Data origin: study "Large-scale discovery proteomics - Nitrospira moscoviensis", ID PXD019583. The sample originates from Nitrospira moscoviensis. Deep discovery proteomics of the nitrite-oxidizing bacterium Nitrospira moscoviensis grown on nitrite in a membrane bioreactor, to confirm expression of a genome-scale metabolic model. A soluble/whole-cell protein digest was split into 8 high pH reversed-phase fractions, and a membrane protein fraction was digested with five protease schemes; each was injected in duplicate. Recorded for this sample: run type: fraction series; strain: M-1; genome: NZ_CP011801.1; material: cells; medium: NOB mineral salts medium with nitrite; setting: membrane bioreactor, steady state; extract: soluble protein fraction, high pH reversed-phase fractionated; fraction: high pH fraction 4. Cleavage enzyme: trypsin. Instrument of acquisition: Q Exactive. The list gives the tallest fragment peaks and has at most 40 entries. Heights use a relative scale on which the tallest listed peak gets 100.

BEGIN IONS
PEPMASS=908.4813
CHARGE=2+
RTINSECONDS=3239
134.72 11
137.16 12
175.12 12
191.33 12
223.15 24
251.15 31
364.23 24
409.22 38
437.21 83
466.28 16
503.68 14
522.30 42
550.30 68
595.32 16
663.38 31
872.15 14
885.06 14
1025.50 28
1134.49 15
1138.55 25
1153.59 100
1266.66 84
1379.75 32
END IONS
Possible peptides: {"GELHLIGATTLDEYRK": "90%"}
Modified residues: none
Molecular formula: C80H130N22O26
Calculated mass: 1814.9527 Da
Error: -2.5 ppm
Intensity explained: 79%
Bonds covered: 5 of 15
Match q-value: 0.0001
Protein's organism: Nitrospira moscoviensis
Order not shown by the fragments: G1-H4, G7-D12, Y14-K16
Assigned peaks: internal LH-CO at 223.15, internal LH at 251.15, internal LHL at 364.23, a4+ at 409.22, b4+ at 437.21, y3+ at 466.28, a5+ at 522.30, b5+ at 550.30, y4+ at 595.32, b6+ at 663.38, y10+ at 1153.59, y11+ at 1266.66, y12+ at 1379.75